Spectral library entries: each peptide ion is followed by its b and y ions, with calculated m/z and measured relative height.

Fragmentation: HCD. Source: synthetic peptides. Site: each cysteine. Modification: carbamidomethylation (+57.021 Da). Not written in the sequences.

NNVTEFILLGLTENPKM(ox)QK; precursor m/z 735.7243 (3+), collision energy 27
147.113 189 y1
229.093 554 b2
328.162 229 b3
581.300 234 y10(2+)
637.842 286 y11(2+)
694.384 250 y12(2+)
750.926 224 y13(2+)
761.397 171 y6
824.461 290 y14(2+)
888.982 319 y15(2+)
939.506 999 y16(2+)
989.040 377 y17(2+)
1161.593 316 y10
1274.677 158 y11

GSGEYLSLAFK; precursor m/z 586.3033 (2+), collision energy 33
145.061 290 b2
147.113 309 y1
202.082 59 b3
294.181 420 y2
331.125 165 b4
365.218 357 y3
421.245 58 y7(2+)
478.302 191 y4
494.188 54 b5
565.334 849 y5
607.272 15 b6
678.419 783 y6
841.482 999 y7
970.524 113 y8
1027.546 320 y9

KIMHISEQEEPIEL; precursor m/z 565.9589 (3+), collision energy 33
132.102 999 y1
242.186 39 b2
261.145 167 y2
312.189 25 b5(2+)
355.705 14 b6(2+)
373.227 73 b3
374.229 20 y3
420.226 44 b7(2+)
471.281 46 y4
484.255 280 b8(2+)
510.286 150 b4
548.776 515 b9(2+)
613.298 716 b10(2+)
623.370 259 b5
661.824 409 b11(2+)
662.325 260 y11(2+)
710.402 51 b6
718.366 52 b12(2+)
782.887 16 b13(2+)
784.387 12 y13(2+)
839.444 102 b7
967.503 100 b8
1096.546 85 b9
1225.588 159 b10

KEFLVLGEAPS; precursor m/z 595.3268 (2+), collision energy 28
106.050 2 y1
203.103 999 y2
258.145 12 b2
274.140 103 y3
365.729 2 b6(2+)
394.239 6 b7(2+)
403.182 2 y4
405.213 11 b3
458.761 10 b8(2+)
460.204 13 y5
494.279 5 b9(2+)
518.297 26 b4
542.805 3 b10(2+)
573.288 37 y6
617.366 79 b5
672.356 5 y7
730.450 69 b6
785.440 2 y8
787.471 20 b7
916.514 83 b8
987.551 288 b9

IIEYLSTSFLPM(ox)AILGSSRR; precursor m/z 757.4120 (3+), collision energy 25
175.119 7 y1
227.175 520 b2
281.656 3 y5(2+)
338.198 9 y6(2+)
356.218 341 b3
519.281 271 b4
552.303 62 y10(2+)
562.306 3 y5
608.845 36 y11(2+)
632.365 82 b5
682.379 171 y12(2+)
719.397 25 b6
725.895 234 y13(2+)
776.419 301 y14(2+)
819.935 999 y15(2+)
820.445 841 b7
876.477 442 y16(2+)
958.009 406 y17(2+)
1022.530 769 y18(2+)
1079.072 51 y19(2+)